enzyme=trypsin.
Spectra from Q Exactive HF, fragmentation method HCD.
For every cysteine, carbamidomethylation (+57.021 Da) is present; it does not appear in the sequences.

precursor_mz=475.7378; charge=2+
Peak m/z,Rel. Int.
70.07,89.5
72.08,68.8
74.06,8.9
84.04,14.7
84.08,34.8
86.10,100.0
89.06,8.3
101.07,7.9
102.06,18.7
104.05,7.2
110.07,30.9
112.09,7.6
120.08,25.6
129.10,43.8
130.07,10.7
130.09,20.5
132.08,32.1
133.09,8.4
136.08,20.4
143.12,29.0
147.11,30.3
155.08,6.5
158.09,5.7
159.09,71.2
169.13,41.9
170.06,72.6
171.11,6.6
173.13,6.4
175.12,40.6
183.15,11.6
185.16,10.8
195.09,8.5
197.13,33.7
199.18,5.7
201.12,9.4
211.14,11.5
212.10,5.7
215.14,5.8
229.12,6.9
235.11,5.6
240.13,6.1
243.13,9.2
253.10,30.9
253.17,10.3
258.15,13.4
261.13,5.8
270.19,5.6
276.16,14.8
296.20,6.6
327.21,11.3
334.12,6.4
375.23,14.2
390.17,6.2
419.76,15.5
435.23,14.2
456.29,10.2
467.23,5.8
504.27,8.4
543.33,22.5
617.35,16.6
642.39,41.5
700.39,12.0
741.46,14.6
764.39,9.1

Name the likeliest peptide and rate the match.
* WM[+15.9949]LEVEK (prob. 0.99)

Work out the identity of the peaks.
mz,ion
72.08,immonium V
84.04,immonium E-H2O
84.08,immonium K-NH3
86.10,immonium L/I
102.06,immonium E
104.05,immonium M
129.10,y1-H2O
130.09,y1-NH3
147.11,y1
159.09,immonium W
258.15,y2-H2O
276.16,y2
334.12,b2
375.23,y3
390.17,int(M[+15.9949]LE)
467.23,precursor-NH3++
504.27,y4
617.35,y5
700.39,y6-CH4SO
764.39,y6

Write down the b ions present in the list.
b2.

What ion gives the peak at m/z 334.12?
For m/z 334.12, the assignment is b2: the first 2 residues (WM), charge 1+.

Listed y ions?
y1, y2, y3, y4, y5 and y6.

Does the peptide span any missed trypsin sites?
None.